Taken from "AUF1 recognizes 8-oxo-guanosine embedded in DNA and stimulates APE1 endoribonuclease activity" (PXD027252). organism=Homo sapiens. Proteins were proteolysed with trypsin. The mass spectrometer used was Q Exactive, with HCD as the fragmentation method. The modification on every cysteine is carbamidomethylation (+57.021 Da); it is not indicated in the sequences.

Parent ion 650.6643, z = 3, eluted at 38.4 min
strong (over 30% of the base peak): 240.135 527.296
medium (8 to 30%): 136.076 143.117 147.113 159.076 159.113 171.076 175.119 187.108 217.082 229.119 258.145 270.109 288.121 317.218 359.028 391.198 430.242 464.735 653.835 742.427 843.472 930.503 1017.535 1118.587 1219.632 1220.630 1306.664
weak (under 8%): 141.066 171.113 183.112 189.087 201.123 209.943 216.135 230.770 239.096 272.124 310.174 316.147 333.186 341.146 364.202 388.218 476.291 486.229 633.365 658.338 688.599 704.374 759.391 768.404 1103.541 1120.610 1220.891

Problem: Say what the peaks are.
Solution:
* 141.066 = b2-H2O
* 143.117 = int VA-CO
* 159.076 = b2
* 159.113 = int SV-CO
* 171.076 = int ST-H2O
* 171.113 = int VA
* 175.119 = y1
* 187.108 = int SV
* 189.087 = int ST
* 201.123 = int EV-CO
* 216.135 = int SK
* 217.082 = int SE
* 229.119 = int EV
* 240.135 = b3-H2O
* 258.145 = b3
* 270.109 = int ASE-H2O
* 288.121 = int ASE
* 333.186 = y3
* 430.242 = y4
* 527.296 = y5
* 653.835 = y13(2+)
* 742.427 = y7
* 843.472 = y8
* 930.503 = y9
* 1017.535 = y10
* 1118.587 = y11
* 1219.632 = y12
* 1220.630 = y12 M+1
* 1306.664 = y13

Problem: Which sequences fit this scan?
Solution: ASVASEVSTTSSTSKPPTGR (90%)

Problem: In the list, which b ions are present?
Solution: b2 and b3.